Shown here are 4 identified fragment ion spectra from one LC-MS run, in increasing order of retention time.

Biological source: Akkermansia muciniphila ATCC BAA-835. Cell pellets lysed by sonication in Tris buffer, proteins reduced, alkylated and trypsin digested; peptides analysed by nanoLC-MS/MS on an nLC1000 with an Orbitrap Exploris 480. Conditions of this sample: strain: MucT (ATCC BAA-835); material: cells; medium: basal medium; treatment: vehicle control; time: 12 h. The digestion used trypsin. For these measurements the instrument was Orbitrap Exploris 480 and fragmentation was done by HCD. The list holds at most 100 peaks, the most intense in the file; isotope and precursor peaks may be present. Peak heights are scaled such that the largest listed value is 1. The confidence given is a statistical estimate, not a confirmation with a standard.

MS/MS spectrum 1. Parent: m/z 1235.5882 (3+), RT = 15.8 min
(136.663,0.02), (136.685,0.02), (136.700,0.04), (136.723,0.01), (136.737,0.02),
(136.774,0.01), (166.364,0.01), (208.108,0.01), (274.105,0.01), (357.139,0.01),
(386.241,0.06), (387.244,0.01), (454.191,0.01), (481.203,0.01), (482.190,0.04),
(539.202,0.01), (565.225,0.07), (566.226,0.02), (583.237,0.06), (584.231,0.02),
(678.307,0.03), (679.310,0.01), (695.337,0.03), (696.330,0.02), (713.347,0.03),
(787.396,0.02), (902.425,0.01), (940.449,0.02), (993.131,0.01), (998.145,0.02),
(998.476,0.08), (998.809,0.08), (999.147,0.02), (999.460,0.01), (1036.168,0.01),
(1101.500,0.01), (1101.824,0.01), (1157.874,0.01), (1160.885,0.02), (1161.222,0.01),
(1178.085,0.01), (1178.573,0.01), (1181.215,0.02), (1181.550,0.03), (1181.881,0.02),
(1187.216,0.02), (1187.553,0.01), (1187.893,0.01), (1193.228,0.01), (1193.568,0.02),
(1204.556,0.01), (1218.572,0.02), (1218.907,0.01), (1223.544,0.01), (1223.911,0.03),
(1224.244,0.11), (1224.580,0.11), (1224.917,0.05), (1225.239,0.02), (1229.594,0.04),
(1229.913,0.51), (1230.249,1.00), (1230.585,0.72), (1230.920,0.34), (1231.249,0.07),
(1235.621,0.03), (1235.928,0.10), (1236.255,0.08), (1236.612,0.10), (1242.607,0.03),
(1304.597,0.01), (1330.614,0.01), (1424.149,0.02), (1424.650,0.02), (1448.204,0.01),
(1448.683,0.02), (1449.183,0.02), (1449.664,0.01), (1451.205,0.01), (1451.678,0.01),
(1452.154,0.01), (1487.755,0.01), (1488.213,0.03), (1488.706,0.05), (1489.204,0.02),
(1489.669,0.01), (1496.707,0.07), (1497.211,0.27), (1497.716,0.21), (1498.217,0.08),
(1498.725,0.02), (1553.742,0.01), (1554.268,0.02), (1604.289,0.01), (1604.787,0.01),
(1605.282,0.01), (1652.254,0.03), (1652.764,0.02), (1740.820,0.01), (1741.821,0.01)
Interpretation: QPSGETLPPAEDETRFAPKENGGEHKDENSAPAAK, probability 0.99
Peak assignments: 208.108 -> b2-H2O | 274.105 -> internal SGE | 386.241 -> y4 | 387.244 -> y4 isotope | 481.203 -> b5-H2O | 482.190 -> b5-NH3 | 583.237 -> b6-NH3 | 695.337 -> b7-H2O | 696.330 -> b7-NH3 | 713.347 -> b7 | 787.396 -> y8 | 902.425 -> y9 | 1204.556 -> b12-H2O | 1229.594 -> parent-H2O^3+ | 1229.913 -> parent-NH3^3+ | 1230.249 -> parent-NH3^3+ isotope | 1230.585 -> parent-NH3^3+ 2nd isotope | 1230.920 -> parent-NH3^3+ 3rd isotope | 1448.204 -> y27^2+ | 1488.213 -> y28-NH3^2+ | 1488.706 -> y28-NH3^2+ isotope | 1489.204 -> y28-NH3^2+ 2nd isotope | 1496.707 -> y28^2+

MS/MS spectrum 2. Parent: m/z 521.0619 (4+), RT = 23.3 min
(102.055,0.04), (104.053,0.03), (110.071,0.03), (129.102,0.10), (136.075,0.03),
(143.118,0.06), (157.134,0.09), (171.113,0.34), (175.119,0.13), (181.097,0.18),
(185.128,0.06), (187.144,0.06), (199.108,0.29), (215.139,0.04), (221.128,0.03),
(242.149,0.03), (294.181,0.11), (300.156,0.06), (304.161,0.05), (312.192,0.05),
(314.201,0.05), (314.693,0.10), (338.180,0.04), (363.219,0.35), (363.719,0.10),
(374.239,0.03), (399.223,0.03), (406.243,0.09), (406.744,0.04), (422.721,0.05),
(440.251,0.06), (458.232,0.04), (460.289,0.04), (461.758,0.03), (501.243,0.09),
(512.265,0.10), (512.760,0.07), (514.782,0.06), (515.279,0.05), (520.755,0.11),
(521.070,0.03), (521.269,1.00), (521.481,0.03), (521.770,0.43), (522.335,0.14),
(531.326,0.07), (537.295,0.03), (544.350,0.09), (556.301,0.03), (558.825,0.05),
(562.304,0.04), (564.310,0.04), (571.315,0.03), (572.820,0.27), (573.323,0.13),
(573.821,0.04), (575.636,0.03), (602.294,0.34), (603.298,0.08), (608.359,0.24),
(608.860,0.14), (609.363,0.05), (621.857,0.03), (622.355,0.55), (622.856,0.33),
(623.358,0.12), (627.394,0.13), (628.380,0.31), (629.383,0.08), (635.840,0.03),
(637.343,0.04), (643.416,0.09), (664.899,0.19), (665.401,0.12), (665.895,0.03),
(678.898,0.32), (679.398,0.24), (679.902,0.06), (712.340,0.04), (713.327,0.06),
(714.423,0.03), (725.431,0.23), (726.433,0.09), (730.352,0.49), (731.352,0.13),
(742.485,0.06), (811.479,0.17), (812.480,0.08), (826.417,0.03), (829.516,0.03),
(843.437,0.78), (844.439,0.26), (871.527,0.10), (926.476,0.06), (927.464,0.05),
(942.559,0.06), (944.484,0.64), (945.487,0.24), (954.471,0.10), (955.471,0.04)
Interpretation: NARHERVPLAVIPPATLAR, probability 0.90
Peak assignments: 102.055 -> immonium E | 110.071 -> immonium H | 175.119 -> y1 | 314.693 -> y6^2+ | 363.219 -> y7^2+ | 363.719 -> y7^2+ isotope | 460.289 -> y4 | 531.326 -> y5 | 564.310 -> b10-NH3^2+ | 572.820 -> b10^2+ | 573.323 -> b10^2+ isotope | 573.821 -> b10^2+ 2nd isotope | 622.355 -> b11^2+ | 622.856 -> b11^2+ isotope | 623.358 -> b11^2+ 2nd isotope | 628.380 -> y6 | 629.383 -> y6 isotope | 678.898 -> b12^2+ | 679.398 -> b12^2+ isotope | 679.902 -> b12^2+ 2nd isotope | 725.431 -> y7 | 726.433 -> y7 isotope
Looks chimeric with: VAEVVGIGAVK [z=2] - 171.113 -> b2 | 300.156 -> b3 | 374.239 -> y4 | 399.223 -> b4 | 544.350 -> y6 | 643.416 -> y7 | 742.485 -> y8 | 871.527 -> y9 | 942.559 -> y10

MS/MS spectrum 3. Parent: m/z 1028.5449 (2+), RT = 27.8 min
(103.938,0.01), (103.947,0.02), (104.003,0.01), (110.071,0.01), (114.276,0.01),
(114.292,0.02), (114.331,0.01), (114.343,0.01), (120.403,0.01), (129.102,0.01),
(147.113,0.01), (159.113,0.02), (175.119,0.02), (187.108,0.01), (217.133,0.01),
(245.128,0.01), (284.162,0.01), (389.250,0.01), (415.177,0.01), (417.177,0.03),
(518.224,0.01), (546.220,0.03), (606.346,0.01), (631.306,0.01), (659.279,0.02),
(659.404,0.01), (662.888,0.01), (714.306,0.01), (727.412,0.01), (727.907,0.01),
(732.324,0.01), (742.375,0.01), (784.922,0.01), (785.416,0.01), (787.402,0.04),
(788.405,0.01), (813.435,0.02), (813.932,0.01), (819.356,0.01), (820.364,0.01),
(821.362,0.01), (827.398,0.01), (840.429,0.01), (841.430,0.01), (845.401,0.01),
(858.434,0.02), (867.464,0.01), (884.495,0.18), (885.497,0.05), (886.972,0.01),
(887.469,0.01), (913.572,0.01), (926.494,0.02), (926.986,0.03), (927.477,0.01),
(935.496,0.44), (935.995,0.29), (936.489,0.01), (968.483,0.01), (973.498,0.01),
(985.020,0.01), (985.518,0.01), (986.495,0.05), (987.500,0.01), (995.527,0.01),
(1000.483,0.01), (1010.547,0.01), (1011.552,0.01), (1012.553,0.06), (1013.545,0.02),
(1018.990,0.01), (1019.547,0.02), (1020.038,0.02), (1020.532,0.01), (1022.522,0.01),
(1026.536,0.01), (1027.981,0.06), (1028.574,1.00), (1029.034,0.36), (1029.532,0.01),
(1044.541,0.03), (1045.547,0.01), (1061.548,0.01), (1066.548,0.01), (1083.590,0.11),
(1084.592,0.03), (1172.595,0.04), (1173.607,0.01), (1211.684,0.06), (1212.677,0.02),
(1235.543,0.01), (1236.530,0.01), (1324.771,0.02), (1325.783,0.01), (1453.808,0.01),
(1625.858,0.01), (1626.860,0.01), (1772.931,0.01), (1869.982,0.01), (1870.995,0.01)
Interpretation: SVPFGDELKAQPQGGGVTLR, probability 0.99
Peak assignments: 159.113 -> a2 | 175.119 -> y1 | 187.108 -> b2 | 217.133 -> internal PF-CO | 245.128 -> internal PF | 284.162 -> b3 | 389.250 -> y3 | 417.177 -> internal PFGD | 546.220 -> internal PFGDE | 606.346 -> y12^2+ | 662.888 -> y13^2+ | 714.306 -> b7-H2O | 727.412 -> y14^2+ | 727.907 -> y14^2+ isotope | 732.324 -> b7 | 784.922 -> y15^2+ | 785.416 -> y15^2+ isotope | 813.435 -> y16^2+ | 813.932 -> y16^2+ isotope | 827.398 -> b8-H2O | 845.401 -> b8 | 867.464 -> y9-NH3 | 884.495 -> y9 | 885.497 -> y9 isotope | 886.972 -> y17^2+ | 887.469 -> y17^2+ isotope | 926.494 -> y18-H2O^2+ | 926.986 -> y18-NH3^2+ | 935.496 -> y18^2+ | 935.995 -> y18^2+ isotope | 936.489 -> y18^2+ 2nd isotope | 973.498 -> b9 | 985.020 -> y19^2+ | 985.518 -> y19^2+ isotope | 995.527 -> y10-NH3 | 1012.553 -> y10 | 1019.547 -> parent-H2O^2+ | 1044.541 -> b10 | 1045.547 -> b10 isotope | 1083.590 -> y11 | 1084.592 -> y11 isotope | 1172.595 -> b11 | 1173.607 -> b11 isotope | 1211.684 -> y12 | 1212.677 -> y12 isotope | 1324.771 -> y13 | 1325.783 -> y13 isotope | 1453.808 -> y14 | 1625.858 -> y16 | 1626.860 -> y16 isotope | 1772.931 -> y17 | 1869.982 -> y18 | 1870.995 -> y18 isotope

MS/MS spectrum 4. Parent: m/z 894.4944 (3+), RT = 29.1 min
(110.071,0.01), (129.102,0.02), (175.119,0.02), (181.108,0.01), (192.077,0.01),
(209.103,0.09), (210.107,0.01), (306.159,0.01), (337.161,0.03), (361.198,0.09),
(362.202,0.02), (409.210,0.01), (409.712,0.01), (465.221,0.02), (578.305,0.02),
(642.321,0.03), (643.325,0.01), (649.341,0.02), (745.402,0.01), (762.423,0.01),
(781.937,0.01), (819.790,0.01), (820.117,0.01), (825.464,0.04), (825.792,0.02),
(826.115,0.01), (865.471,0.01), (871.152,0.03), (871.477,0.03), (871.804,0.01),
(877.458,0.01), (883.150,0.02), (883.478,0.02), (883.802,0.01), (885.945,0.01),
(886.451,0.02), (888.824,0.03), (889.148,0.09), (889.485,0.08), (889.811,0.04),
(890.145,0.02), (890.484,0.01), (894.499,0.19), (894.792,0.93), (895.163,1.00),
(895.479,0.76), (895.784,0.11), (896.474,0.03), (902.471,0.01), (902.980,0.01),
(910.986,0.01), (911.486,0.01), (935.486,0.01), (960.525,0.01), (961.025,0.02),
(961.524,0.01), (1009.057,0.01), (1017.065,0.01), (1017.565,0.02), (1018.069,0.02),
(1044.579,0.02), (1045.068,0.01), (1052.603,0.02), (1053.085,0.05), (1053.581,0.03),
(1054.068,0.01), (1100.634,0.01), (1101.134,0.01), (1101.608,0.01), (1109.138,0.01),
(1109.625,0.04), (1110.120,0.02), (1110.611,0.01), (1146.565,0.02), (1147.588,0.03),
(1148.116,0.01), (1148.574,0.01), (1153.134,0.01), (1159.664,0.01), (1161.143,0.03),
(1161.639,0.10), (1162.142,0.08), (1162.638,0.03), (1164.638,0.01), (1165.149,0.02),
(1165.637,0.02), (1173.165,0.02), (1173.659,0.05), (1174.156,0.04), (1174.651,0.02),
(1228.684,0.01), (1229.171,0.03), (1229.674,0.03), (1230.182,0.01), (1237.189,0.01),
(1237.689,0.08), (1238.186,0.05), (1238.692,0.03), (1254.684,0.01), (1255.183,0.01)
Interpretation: AHQQLALVQMPQGRPVRIPAEWR, probability 0.95; else AHQQLALVRMPQGRPARIPAEWR, probability 0.05
More than one sequence is compatible with the scan.
Peak assignments (best match): 110.071 -> immonium H | 175.119 -> y1 | 181.108 -> a2 | 209.103 -> b2 | 210.107 -> b2 isotope | 337.161 -> b3 | 361.198 -> y2 | 362.202 -> y2 isotope | 465.221 -> b4 | 578.305 -> b5 | 649.341 -> b6 | 745.402 -> b7-NH3 | 762.423 -> b7 | 888.824 -> parent-NH3^3+ | 902.471 -> y15-NH3^2+ | 902.980 -> y15-NH3^2+ isotope | 910.986 -> y15^2+ | 911.486 -> y15^2+ isotope | 960.525 -> y16^2+ | 961.025 -> y16^2+ isotope | 961.524 -> y16^2+ 2nd isotope | 1017.065 -> y17^2+ | 1109.138 -> y19^2+ | 1161.143 -> b21^2+ | 1164.638 -> y20-NH3^2+ | 1165.149 -> y20-NH3^2+ isotope | 1173.165 -> y20^2+ | 1228.684 -> y21-NH3^2+ | 1237.189 -> y21^2+